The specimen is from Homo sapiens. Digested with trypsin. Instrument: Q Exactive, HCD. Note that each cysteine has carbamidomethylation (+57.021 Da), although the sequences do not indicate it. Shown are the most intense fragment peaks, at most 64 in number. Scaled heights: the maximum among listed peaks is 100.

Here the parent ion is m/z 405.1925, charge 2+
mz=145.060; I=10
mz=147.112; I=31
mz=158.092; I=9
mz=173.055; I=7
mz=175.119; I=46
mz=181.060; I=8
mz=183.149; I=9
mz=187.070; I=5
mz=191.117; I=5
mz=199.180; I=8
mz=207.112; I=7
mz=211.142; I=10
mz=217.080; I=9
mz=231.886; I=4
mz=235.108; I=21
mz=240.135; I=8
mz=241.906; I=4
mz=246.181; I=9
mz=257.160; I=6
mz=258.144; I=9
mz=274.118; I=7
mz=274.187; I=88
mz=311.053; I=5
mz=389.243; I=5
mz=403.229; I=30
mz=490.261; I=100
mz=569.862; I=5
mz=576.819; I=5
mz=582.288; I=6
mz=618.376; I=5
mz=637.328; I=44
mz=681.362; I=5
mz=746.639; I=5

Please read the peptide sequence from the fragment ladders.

Given a precursor m/z of 405.1925 and a charge of 2+, the neutral mass equals 808.370 Da.

Stepping through the y ions from the C-terminus, beginning from water plus a proton (19.018):
y1 175.119: +156.101 = R
y2 274.187: +99.068 = V
y3 403.229: +129.042 = E
y4 490.261: +87.032 = S
y5 637.328: +147.067 = F
Step from the final y ion to the whole peptide (MH+): 172.05 = a gap that fits D + G (order open)

That gives (172.05 Da)FSEVR; these steps do not settle the rest.

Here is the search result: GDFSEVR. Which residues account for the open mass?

172.05: GD, 172.048 by calculation
The whole peptide comes to 808.372 Da, against 808.370 measured.

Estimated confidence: firm
Fragment matches: 490.261 (y4); 274.187 (y2); 175.119 (y1); 637.328 (y5); 403.229 (y3); 235.108 (int(FS)); 145.060 (a2); 217.080 (int(SE)); 158.092 (y1-17); 173.055 (b2); 207.112 (int(FS-28)); 257.160 (y2-17)